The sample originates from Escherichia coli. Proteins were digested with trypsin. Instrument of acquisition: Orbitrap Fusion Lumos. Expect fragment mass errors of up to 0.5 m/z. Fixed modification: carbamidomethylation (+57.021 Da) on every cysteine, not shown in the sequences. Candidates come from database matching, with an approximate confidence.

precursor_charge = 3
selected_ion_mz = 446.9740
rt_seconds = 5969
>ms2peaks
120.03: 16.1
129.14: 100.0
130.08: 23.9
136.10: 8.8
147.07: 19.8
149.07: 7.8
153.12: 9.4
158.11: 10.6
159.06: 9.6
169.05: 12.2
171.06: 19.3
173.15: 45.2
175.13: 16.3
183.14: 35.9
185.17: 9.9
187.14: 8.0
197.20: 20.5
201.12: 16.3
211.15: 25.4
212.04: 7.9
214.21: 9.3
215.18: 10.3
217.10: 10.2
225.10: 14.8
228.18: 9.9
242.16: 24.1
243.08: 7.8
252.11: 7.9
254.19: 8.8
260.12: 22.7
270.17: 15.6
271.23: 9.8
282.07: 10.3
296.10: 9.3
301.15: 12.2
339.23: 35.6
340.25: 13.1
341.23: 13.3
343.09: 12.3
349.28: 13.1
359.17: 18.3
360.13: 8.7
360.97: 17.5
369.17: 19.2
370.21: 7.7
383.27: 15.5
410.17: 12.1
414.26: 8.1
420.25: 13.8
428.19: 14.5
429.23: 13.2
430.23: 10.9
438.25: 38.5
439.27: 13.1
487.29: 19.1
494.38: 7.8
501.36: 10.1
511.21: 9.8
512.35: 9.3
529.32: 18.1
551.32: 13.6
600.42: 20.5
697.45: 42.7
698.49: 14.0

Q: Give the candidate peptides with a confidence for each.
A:
- KITVSIPLKVLK	confident

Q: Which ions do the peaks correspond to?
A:
ion	m/z
y1-H2O	129.14
y6	697.45
b2	242.16
y2	260.12
y5	600.42
y1	147.07
y4	487.29
y3	359.17
b5	529.32
b2-NH3	225.10
y6 isotope	698.49
y3-H2O	341.23
y6++	349.28

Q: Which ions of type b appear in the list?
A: b2 and b5.

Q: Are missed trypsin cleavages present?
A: 2, C-terminal to K1 and K9.